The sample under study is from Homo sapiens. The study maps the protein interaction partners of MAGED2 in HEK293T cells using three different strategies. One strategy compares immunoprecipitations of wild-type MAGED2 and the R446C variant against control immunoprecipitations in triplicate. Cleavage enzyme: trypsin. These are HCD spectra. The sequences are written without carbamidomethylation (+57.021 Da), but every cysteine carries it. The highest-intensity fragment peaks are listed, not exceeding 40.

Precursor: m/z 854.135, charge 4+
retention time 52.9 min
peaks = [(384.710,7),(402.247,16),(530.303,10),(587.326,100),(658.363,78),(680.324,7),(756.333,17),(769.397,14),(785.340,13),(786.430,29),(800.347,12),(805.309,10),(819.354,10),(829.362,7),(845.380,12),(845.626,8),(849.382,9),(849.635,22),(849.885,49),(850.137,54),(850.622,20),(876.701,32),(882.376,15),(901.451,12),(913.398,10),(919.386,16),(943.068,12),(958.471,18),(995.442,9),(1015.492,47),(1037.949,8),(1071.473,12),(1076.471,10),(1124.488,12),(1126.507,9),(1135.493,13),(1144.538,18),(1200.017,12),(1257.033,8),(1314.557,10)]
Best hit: VSSYKDWEESKDDQKDAEEEGGDQAGQNIR [almost certain]
PTMs: none
Molecular formula: C140H213N41O59
Share of listed intensity explained: 84%
From protein: Pre-mRNA-splicing factor ATP-dependent RNA helicase PRP16 (DHX38, Q92620)
Protein positions: 76-105
Neutral mass: 3412.511 Da
Stretches of unproven order: S3-D6, W7-E8, S10-K11, Q14-E19, N28-R30
Interpreted peaks: 402.247 [y3]; 530.303 [y4]; 587.326 [y5]; 658.363 [y6]; 680.324 [b6]; 769.397 [y7-17]; 785.340 [b13^2]; 786.430 [y7]; 800.347 [b20^3]; 819.354 [b21^3]; 829.362 [y29^4]; 849.635 [parent-18^4]; 849.885 [parent-17^4]; 850.137 [parent-17^4 M+1]; 876.701 [b23^3]; 901.451 [y8]; 919.386 [b24^3]; 943.068 [b25^3]; 958.471 [y9]; 995.442 [b8]; 1015.492 [y10]; 1037.949 [y19^2]; 1076.471 [y28^3]; 1124.488 [b9]; 1135.493 [b19^2]; 1144.538 [y11]; 1200.017 [b20^2]; 1257.033 [b22^2]; 1314.557 [b23^2]